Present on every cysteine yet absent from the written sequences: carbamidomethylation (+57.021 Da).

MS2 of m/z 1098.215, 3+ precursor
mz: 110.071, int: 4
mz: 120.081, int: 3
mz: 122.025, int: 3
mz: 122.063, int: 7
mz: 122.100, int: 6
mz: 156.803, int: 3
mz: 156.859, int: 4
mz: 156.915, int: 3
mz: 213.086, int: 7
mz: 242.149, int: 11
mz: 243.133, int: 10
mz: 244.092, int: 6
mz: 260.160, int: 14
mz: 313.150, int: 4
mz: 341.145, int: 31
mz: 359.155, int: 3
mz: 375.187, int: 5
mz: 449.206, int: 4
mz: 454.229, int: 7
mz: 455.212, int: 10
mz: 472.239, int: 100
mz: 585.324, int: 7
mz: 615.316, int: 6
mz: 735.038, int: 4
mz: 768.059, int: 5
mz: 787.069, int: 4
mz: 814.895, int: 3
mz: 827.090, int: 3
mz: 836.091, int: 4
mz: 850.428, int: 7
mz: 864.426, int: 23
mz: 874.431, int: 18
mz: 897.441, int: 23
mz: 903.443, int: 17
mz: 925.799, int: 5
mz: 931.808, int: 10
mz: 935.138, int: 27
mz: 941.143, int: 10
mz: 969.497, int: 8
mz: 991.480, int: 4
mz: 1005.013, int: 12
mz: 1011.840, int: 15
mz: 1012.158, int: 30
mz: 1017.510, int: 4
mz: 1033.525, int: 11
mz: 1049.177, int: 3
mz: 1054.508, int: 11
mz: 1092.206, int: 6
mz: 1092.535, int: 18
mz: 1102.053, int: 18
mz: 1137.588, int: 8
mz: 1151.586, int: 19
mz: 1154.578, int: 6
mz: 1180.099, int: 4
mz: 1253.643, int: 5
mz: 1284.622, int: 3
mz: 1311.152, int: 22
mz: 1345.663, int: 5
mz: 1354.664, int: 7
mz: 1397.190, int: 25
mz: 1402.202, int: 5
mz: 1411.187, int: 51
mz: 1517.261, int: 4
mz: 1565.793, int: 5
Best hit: [+42.0106]-AATDIARQVGEGCRTVPLAGHVGFDSLPDQL [99%]
Calculated monoisotopic mass: 3291.6306 Da
Explained intensity: 55%
Bonds covered: 15 of 30
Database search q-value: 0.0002
Taxon: Homo sapiens
Residues whose order the peaks leave open: A1-E11, G12-T15, P17-L18, Q30-L31
Fragment ions: 260.160 = y2, 375.187 = y3, 472.239 = y4, 585.324 = y5, 991.480 = y9, 1284.622 = y12, 1565.793 = y15, 1154.578 = b11, 814.895 = b15 2+, 864.426 = b16 2+, 969.497 = b18 2+, 1005.013 = b19 2+, 1033.525 = b20 2+, 1102.053 = b21 2+, 1151.586 = b22 2+, 1180.099 = b23 2+, 1253.643 = b24 2+, 1311.152 = b25 2+, 1354.664 = b26 2+, 242.149 = y2-H2O, 243.133 = y2-NH3, 454.229 = y4-H2O, 455.212 = y4-NH3, 1345.663 = b26-H2O 2+, 1402.202 = b27-H2O 2+, 1092.206 = prec-H2O 3+, 1092.535 = prec-NH3 3+, 213.086 = int. PD, 244.092 = int. DQ, 341.145 = int. PDQ, 110.071 = immonium H, 120.081 = immonium F

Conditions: This one is from Homo sapiens. Proteins were subjected to digestion with chymotrypsin. Instrument and fragmentation method: Q Exactive Plus, HCD.